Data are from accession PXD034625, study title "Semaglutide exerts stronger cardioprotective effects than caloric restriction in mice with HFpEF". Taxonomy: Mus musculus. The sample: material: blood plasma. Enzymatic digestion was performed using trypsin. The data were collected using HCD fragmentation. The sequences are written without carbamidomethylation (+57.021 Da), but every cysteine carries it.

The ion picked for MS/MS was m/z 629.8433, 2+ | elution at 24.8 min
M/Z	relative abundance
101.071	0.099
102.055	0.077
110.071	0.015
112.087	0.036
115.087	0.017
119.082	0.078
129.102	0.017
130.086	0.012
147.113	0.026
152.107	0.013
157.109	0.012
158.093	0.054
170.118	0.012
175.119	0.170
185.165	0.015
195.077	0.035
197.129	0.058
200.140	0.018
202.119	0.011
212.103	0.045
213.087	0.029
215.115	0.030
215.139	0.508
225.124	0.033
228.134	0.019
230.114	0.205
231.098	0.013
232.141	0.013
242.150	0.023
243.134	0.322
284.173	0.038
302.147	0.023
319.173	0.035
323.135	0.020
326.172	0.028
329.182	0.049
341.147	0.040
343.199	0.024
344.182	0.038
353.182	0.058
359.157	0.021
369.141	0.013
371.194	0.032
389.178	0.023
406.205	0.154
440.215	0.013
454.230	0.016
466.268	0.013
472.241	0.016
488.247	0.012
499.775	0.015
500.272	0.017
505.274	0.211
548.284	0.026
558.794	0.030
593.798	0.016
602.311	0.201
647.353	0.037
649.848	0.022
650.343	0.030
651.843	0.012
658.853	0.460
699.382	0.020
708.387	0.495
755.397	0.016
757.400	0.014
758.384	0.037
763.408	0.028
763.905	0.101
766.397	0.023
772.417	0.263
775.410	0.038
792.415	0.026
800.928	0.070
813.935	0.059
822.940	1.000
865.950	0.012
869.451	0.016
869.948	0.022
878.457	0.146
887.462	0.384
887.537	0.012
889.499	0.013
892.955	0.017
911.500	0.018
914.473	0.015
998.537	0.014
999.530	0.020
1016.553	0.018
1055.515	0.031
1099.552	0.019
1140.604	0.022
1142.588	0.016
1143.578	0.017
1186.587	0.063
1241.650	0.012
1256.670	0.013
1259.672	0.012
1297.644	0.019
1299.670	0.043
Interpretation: ELQLQVTYHK (99%)
Theoretical neutral mass: 1257.6717 Da; Intensity explained: 23%; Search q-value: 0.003; Organism: Mus musculus; Neutral mass: 1257.672 Da; Residues whose order the peaks leave open: E1-L2, T7-Y8
What each peak is: [(101.071, "Q immonium"), (102.055, "a1"), (110.071, "H immonium"), (129.102, "y1-H2O"), (130.086, "y1-NH3"), (147.113, "y1"), (215.139, "a2"), (225.124, "b2-H2O"), (243.134, "b2"), (284.173, "y2"), (329.182, "internal QVT"), (343.199, "a3"), (353.182, "b3-H2O"), (371.194, "b3"), (466.268, "b4-H2O"), (499.775, "y8-H2O++"), (500.272, "y8-NH3++"), (548.284, "y4"), (647.353, "y5"), (757.400, "y6-H2O"), (758.384, "y6-NH3"), (775.410, "y6"), (998.537, "y8-H2O"), (999.530, "y8-NH3"), (1016.553, "y8")]